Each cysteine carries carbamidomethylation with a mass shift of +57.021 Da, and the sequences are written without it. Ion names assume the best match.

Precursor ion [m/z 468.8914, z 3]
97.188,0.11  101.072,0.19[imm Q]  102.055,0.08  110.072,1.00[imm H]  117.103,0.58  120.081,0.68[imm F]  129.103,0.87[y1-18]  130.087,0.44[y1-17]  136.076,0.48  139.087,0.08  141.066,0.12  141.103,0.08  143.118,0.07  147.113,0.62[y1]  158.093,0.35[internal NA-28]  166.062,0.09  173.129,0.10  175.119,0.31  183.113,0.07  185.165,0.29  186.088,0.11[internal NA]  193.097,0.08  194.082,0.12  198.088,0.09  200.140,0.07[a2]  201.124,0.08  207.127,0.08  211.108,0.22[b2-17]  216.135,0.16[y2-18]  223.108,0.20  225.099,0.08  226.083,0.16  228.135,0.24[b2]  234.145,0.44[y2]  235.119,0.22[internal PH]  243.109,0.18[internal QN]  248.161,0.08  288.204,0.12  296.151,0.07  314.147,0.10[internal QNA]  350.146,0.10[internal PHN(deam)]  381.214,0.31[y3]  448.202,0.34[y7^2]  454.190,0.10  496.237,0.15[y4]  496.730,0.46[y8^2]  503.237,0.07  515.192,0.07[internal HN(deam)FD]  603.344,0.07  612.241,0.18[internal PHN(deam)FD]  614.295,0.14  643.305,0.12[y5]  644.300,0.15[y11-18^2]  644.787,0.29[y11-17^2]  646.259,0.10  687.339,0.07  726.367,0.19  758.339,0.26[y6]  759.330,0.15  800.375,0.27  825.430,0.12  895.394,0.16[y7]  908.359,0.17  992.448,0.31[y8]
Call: VQNAPHN(deam)FDFSK (prob. 98%)
Modified residues: deamidation on N7 | Molecular formula: C63H89N17O20 | Monoisotopic mass: 1403.6470 Da | Error: +3.8 ppm | Explained intensity: 63% | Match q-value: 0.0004 | From protein: Vitellogenin A (VgA, A0A1L5LBJ0) | Neutral mass: 1403.652 Da | Stretches of unproven order: V1-Q2, N3-A4

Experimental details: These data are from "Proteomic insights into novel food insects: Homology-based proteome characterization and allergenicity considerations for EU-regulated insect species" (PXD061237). Sample details: material: dried whole insect powder. Protease: trypsin. The spectra were recorded on Q Exactive HF.